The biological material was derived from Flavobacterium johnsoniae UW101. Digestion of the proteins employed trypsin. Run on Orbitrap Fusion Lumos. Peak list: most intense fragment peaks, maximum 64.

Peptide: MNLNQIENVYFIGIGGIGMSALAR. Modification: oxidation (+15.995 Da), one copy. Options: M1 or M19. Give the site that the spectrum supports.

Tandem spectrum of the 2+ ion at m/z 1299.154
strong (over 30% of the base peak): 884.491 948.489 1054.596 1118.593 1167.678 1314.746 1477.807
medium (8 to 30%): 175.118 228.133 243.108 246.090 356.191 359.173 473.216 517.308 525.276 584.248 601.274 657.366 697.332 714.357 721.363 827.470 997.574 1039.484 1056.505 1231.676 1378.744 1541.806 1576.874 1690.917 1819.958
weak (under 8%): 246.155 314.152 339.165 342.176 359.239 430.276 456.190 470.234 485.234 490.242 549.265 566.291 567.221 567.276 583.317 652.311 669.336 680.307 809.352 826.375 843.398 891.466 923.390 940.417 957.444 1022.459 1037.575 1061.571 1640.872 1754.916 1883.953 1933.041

The site is M19, and the peptide is written MNLNQIENVYFIGIGGIGM(+15.99)SALAR. It is M19, and not M1, that fits b2 at 246.090, y10 at 948.489 and y12 at 1118.593.

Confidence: 99%
Labelled peaks: y1 175.118; int NL 228.133; int NQ 243.108; b2 246.090; y2 246.155; int NLN 342.176; int LNQ 356.191; b3 359.173; y3 359.239; y4 430.276; b4-NH3 456.190; int NLNQ 470.234; b4 473.216; int NQIE 485.234; y5 517.308; b5-NH3 584.248; b5 601.274; y7-CH4SO 657.366; b6-NH3 697.332; b6 714.357; y7 721.363; b7-NH3 826.375; y9-CH4SO 827.470; b7 843.398; y10-CH4SO 884.491; y9 891.466; b8-NH3 940.417; y10 948.489; b8 957.444; y11-CH4SO 997.574; b9-NH3 1039.484; y12-CH4SO 1054.596; b9 1056.505; y11 1061.571; y12 1118.593; y13-CH4SO 1167.678; y13 1231.676; y14-CH4SO 1314.746; y14 1378.744; y15-CH4SO 1477.807; y15 1541.806; y16-CH4SO 1576.874; y16 1640.872; y17-CH4SO 1690.917; y17 1754.916; y18-CH4SO 1819.958; y18 1883.953; y19-CH4SO 1933.041